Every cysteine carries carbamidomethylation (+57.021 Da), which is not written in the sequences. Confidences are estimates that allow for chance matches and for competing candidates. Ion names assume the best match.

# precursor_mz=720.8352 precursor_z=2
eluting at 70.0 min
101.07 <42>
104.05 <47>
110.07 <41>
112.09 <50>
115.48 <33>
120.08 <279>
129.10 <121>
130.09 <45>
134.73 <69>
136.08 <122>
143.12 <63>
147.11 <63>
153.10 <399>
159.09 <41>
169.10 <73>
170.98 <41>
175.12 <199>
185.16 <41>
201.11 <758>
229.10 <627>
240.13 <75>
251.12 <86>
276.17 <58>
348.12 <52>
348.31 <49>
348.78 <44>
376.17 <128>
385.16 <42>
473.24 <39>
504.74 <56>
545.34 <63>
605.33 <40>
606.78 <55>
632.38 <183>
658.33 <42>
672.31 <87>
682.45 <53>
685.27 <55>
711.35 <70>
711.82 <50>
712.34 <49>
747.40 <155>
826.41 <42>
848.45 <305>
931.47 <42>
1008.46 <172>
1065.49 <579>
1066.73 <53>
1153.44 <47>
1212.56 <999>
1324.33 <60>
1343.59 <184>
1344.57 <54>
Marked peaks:
y(11) 1212.56
a(2) 201.11
b(2) 229.10
y(10) 1065.49
y(8) 848.45
immonium F 120.08
y(1) 175.12
y(12) 1343.59
y(6) 632.38
y(9) 1008.46
y(7) 747.40
b(3) 376.17
y(12)^2 672.31
y(5) 545.34
y(9)^2 504.74
y(11)^2 606.78
immonium R-NH3 112.09
precursor-H2O^2 711.82
immonium M 104.05
Peptide: PMFGCTDSASVLR (confidence 99%)
PTMs: only the fixed ones; Monoisotopic mass: 1439.6537 Da; Mass error: +1.5 ppm; Explained intensity: 69%; Observed mass: 1439.656 Da; Termini: one end was not made by the enzyme; Order taken from the database: A9-L12

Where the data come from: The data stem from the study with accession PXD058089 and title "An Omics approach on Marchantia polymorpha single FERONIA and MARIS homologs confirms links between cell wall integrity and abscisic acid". Organism of origin: Marchantia polymorpha. Sample details: run type: fraction series; material: thallus with rhizoids; pooled conditions: Tak-1, Tak-2, Mpfer-1, Mpmri-1; extract: strong cation exchange fractionation; fraction: SCX fraction 7. Digestion enzyme: trypsin. Setup: Q Exactive Plus, HCD.